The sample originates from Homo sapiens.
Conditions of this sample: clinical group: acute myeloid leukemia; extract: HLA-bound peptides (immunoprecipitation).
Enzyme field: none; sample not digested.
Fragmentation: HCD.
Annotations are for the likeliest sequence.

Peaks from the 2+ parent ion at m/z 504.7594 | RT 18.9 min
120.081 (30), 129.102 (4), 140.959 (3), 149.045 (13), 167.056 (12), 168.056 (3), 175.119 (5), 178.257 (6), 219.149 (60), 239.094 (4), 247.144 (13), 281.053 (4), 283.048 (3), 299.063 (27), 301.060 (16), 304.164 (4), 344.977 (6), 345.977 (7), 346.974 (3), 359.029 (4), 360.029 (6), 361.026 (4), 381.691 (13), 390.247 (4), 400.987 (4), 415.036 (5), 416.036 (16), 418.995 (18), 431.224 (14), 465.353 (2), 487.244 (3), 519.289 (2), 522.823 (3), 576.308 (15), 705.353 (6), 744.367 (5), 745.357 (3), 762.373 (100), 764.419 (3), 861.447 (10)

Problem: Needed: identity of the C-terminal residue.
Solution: Residue: arginine (R).

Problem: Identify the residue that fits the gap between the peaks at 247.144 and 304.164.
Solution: Taking the difference yields 57.020, in agreement with glycine (G), residue mass 57.021.

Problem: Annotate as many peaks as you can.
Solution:
- 762.37: y7
- 219.15: a2
- 120.08: imm F
- 576.31: y5
- 431.22: y8^2
- 247.14: b2
- 381.69: y7^2
- 861.45: y8
- 705.35: y6
- 175.12: y1
- 744.37: y7-H2O
- 390.25: y3
- 304.16: b3
- 519.29: y4

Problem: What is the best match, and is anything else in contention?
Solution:
- FVGEGESKR | near certain, 99%

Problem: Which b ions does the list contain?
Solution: b2 and b3.

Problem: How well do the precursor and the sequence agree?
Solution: The m/z calculates to 504.7591, so the error is +0.6 ppm.

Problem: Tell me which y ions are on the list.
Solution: y1, y3, y4, y5, y6, y7 and y8.